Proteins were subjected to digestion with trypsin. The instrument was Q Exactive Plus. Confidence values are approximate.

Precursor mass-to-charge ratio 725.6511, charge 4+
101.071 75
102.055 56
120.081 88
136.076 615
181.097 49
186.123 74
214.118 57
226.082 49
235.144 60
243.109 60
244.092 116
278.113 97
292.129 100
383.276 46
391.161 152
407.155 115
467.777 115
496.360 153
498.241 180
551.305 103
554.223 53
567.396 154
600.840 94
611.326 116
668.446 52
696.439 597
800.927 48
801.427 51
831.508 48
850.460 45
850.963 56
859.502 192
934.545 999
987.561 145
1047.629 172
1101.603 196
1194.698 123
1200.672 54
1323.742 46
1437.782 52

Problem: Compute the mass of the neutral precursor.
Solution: Taking the proton mass 1.00728 off the m/z and then multiplying by 4 gives 2898.575 Da.

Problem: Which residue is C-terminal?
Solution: Residue: arginine (R).

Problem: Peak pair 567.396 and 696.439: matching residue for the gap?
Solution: The residue matching the gap of 129.043 is glutamate (E), residue mass 129.043.

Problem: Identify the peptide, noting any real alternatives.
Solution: RILIAEYQNVVYNEFLPILLGHER (confidence 99%)

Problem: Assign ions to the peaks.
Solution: 101.071 is immonium Q | 102.055 is immonium E | 120.081 is immonium F | 136.076 is immonium Y | 186.123 is internal NV-CO | 214.118 is internal NV | 226.082 is internal NE-H2O | 243.109 is internal QN | 244.092 is internal NE | 278.113 is internal YN | 292.129 is internal YQ | 383.276 is b3 | 391.161 is internal NEF | 407.155 is internal YNE | 467.777 is y8^2 | 496.360 is b4 | 498.241 is y4 | 551.305 is b9^2 | 554.223 is internal YNEF | 567.396 is b5 | 600.840 is b10^2 | 611.326 is y5 | 668.446 is a6 | 696.439 is b6 | 800.927 is y13^2 | 801.427 is y13^2 iso1 | 831.508 is a7 | 850.460 is y14^2 | 850.963 is y14^2 iso1 | 859.502 is b7 | 934.545 is y8 | 987.561 is b8 | 1047.629 is y9 | 1101.603 is b9 | 1194.698 is y10 | 1200.672 is b10 | 1323.742 is y11 | 1437.782 is y12

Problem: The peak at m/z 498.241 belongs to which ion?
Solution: You are looking at y4 at m/z 498.241, which corresponds to the last 4 residues (GHER), charge 1+.

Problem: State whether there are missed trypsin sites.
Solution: 1 left uncut: after R1.

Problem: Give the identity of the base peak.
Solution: The m/z 934.545 peak is y8, meaning the last 8 residues (PILLGHER), charge 1+.